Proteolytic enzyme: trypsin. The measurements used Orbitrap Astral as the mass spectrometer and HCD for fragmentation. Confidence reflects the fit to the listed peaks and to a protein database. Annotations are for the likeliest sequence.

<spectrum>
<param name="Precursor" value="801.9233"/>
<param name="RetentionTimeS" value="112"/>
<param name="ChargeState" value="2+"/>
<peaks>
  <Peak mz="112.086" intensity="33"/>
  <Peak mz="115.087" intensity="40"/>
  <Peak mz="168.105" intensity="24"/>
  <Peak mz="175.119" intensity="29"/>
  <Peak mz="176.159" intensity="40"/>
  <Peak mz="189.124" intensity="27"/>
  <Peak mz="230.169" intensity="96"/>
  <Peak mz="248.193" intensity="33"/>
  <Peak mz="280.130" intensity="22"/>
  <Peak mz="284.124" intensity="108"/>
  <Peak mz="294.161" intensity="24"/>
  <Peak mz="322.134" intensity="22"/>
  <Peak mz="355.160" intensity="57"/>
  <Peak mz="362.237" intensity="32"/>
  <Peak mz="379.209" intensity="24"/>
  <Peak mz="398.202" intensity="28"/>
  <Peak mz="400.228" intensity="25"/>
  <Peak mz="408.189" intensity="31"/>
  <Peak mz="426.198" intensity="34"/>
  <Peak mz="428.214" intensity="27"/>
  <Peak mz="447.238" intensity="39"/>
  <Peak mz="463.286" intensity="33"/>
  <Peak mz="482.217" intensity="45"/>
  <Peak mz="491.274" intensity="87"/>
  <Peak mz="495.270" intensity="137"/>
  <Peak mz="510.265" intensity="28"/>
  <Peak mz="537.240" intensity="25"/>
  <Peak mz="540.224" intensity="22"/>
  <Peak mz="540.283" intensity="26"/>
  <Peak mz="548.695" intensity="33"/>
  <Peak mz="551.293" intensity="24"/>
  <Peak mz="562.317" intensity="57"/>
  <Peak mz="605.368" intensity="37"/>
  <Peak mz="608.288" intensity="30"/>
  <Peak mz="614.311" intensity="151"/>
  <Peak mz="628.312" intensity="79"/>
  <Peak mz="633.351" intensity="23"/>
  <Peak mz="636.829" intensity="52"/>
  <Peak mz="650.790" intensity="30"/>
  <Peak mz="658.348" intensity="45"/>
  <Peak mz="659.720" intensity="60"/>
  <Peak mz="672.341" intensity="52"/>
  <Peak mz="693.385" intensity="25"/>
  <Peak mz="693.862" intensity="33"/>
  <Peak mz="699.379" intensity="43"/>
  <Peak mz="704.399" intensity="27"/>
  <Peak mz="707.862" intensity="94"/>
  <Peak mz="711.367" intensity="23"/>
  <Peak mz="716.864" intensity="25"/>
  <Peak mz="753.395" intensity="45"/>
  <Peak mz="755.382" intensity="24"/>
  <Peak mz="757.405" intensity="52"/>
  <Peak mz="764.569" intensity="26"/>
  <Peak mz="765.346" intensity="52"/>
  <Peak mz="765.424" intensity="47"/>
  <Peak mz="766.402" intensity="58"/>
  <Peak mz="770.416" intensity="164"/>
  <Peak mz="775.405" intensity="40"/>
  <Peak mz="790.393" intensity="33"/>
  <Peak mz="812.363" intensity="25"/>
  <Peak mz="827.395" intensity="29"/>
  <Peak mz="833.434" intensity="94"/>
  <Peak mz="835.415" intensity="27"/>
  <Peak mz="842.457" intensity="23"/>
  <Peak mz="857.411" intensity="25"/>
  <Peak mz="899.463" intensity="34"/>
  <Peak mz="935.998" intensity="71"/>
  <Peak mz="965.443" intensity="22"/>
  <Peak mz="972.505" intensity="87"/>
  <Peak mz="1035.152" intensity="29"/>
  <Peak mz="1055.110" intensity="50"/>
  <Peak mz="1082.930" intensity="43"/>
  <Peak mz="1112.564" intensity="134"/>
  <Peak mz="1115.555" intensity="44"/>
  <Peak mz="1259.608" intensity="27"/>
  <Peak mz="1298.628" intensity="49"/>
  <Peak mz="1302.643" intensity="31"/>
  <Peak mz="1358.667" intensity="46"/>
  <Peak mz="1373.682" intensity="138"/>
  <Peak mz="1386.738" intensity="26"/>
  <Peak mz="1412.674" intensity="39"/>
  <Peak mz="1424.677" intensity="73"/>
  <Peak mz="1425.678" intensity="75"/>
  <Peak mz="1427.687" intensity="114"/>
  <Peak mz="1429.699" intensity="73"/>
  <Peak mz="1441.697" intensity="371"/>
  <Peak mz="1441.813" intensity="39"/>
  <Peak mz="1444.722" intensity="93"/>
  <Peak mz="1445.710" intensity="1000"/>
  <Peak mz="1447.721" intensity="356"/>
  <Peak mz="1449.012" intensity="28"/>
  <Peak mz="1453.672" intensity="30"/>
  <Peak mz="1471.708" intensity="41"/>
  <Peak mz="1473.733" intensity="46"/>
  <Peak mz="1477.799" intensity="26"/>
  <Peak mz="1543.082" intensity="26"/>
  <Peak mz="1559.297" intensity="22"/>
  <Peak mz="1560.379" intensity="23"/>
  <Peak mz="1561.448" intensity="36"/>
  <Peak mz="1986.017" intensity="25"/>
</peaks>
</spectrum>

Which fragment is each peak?
y2 189.124
y7 614.311
y8 770.416
y9 899.463
y12 1112.564
b1 362.237
b2 491.274
b3 562.317
b4 633.351
b5 704.399
b6 833.434
b7++ 495.270
b10++ 636.829
b11++ 672.341
b12++ 707.862
b13++ 757.405
y8-NH3 753.395
b7-NH3 972.505
b10-NH3++ 628.312
a2 463.286
internal PGE 284.124
internal PGEA 355.160
internal PGEAA 426.198
immonium R-NH3 112.086

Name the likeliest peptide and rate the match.
[TMTpro]-GEAAAERPGEAAVA, 99%

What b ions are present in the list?
b1, b2, b3, b4, b5, b6, b7, b10, b11, b12 and b13.

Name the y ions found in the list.
y2, y7, y8, y9 and y12.

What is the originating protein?
Myristoylated alanine-rich C-kinase substrate (MARCKS, P29966), residues 12 to 25.